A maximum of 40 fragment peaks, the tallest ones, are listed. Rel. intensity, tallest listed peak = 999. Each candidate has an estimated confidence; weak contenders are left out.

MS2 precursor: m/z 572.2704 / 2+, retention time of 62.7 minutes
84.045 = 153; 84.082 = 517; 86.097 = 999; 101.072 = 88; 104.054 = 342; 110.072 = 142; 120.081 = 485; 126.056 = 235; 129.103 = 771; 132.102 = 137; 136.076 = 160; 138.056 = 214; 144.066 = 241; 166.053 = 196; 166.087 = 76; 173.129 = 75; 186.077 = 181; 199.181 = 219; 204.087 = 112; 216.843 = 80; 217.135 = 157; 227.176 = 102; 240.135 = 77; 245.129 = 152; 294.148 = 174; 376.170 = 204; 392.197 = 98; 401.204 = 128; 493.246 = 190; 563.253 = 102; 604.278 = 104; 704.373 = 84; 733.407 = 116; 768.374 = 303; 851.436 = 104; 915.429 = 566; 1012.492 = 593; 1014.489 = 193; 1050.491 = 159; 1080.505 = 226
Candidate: MPFFQAQKM[Oxidation] (99%)
PTMs: oxidation on M9
Formula: C52H78N12O13S2
Monoisotopic mass: 1142.5253 Da
Error: +0.9 ppm
Explained intensity: 45%
Bonds covered: 6 of 8
Taxon: Homo sapiens
Stretches of unproven order: F4-Q5, A6-Q7
Peak assignments:
84.045 = 153 imm(Q-NH3); 84.082 = 517 imm(K-NH3); 86.097 = 999 ?; 101.072 = 88 imm(Q); 104.054 = 342 imm(M); 110.072 = 142 ?; 120.081 = 485 imm(F); 126.056 = 235 ?; 129.103 = 771 ?; 132.102 = 137 ?; 136.076 = 160 ?; 138.056 = 214 ?; 144.066 = 241 ?; 166.053 = 196 y1; 166.087 = 76 ?; 173.129 = 75 ?; 186.077 = 181 ?; 199.181 = 219 ?; 204.087 = 112 ?; 216.843 = 80 ?; 217.135 = 157 ?; 227.176 = 102 ?; 240.135 = 77 ?; 245.129 = 152 ?; 294.148 = 174 y2; 376.170 = 204 b3; 392.197 = 98 int(PFF); 401.204 = 128 ?; 493.246 = 190 y4; 563.253 = 102 ?; 604.278 = 104 y5-NH3; 704.373 = 84 y6-CH4SO; 733.407 = 116 ?; 768.374 = 303 y6; 851.436 = 104 y7-CH4SO; 915.429 = 566 y7; 1012.492 = 593 y8; 1014.489 = 193 ?; 1050.491 = 159 ?; 1080.505 = 226 ?

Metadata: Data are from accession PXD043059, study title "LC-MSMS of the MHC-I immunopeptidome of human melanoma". Species of origin: Homo sapiens. The sample: extract: MHC class I immunoprecipitated peptides. The experiment did not involve protease digestion of the sample. Acquired on orbitrap.